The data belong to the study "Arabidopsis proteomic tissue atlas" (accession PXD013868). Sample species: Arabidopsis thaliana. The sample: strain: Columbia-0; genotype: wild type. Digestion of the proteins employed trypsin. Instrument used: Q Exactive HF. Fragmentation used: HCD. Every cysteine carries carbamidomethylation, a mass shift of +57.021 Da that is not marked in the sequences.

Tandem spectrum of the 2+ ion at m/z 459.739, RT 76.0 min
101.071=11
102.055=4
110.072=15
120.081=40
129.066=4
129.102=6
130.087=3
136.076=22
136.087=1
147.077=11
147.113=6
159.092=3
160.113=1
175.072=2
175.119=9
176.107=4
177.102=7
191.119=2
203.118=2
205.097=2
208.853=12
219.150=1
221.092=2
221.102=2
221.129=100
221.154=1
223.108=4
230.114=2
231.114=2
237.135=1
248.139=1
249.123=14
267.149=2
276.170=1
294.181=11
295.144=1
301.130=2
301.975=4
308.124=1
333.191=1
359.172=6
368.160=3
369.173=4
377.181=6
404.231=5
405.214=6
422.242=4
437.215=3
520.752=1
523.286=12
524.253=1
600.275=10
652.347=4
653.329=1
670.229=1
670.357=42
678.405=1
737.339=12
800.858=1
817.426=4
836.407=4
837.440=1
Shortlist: {"TFFTQFK": "99%"}
Mods: none; Molecular formula: C46H63N9O11; Monoisotopic mass: 917.4647 Da; Intensity explained: 64%; Cleavages seen: 6 of 6; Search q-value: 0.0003; Residues whose order the peaks leave open: none
Fragment assignments:
221.129	a2+
670.357	y5+
120.081	imm. F
249.123	b2+
523.286	y4+
294.181	y2+
101.071	imm. Q
129.102	y1-H2O+
405.214	y3-NH3+
377.181	internal FTQ
147.113	y1+
359.172	internal FTQ-H2O
404.231	y3-H2O+
652.347	y5-H2O+
422.242	y3+
817.426	y6+
130.087	y1-NH3+
231.114	b2-H2O+
267.149	internal FF-CO
230.114	internal TQ
524.253	internal FFTQ
276.170	y2-H2O+
295.144	internal FF
653.329	y5-NH3+
Probably co-isolated: SSYGFVHYFDR, 3+, precursor 459.88. Ions: b2+ 175.072, y1+ 175.119, y3+ 437.215, y4+ 600.275, y5+ 737.339, y6+ 836.407